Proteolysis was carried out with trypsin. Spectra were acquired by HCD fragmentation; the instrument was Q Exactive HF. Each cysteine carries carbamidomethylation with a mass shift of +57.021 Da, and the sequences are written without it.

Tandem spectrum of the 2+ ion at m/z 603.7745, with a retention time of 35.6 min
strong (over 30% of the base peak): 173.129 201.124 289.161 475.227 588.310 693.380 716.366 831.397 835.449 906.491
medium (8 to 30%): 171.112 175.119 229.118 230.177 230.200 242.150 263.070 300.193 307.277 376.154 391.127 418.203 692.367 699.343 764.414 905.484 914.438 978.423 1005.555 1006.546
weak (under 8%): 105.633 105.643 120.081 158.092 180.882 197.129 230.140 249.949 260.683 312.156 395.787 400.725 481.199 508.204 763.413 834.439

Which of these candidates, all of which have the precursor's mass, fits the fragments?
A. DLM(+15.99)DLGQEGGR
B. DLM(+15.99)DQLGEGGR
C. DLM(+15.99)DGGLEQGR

Answer B: DLM(+15.99)DQLGEGGR. Ion types: b and y; matched: 8 for A, 10 for B and 6 for C.

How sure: 0.99
Marked peaks:
158.092 y1-NH3
171.112 internal LG
175.119 y1
201.124 a2
229.118 b2
242.150 internal QL
263.070 internal M(+15.99)D
289.161 y3
312.156 b3-CH4SO
376.154 b3
391.127 internal M(+15.99)DQ
418.203 y4
475.227 y5
481.199 y9-NH3++
588.310 y6
699.343 y7-NH3
716.366 y7
831.397 y8
914.438 y9-CH4SO
978.423 y9